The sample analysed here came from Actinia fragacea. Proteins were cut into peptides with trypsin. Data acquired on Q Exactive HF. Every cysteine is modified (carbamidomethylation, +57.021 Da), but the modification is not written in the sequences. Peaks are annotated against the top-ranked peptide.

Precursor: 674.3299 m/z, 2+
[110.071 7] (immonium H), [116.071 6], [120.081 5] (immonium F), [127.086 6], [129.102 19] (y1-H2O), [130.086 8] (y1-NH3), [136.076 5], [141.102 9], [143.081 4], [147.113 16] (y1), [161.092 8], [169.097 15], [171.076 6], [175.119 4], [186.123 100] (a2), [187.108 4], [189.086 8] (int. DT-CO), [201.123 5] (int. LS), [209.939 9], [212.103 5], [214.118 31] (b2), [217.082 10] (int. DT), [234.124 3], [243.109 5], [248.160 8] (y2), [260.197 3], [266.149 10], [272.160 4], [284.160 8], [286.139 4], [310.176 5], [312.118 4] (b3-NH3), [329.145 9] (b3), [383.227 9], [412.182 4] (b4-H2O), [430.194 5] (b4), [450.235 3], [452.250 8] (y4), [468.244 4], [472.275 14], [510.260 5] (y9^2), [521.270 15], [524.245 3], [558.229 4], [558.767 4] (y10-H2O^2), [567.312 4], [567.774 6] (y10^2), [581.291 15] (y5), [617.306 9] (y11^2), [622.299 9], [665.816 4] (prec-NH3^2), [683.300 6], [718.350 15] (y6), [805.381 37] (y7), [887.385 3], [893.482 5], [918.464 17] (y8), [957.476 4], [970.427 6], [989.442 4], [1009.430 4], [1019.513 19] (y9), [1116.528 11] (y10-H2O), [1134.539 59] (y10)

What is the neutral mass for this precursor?
The value is 1346.645 Da, the product of (m/z − 1.00728) and 2.

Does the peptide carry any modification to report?
Negative.

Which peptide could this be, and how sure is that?
#1 NVDTLSHEGFTK [confident, 99%]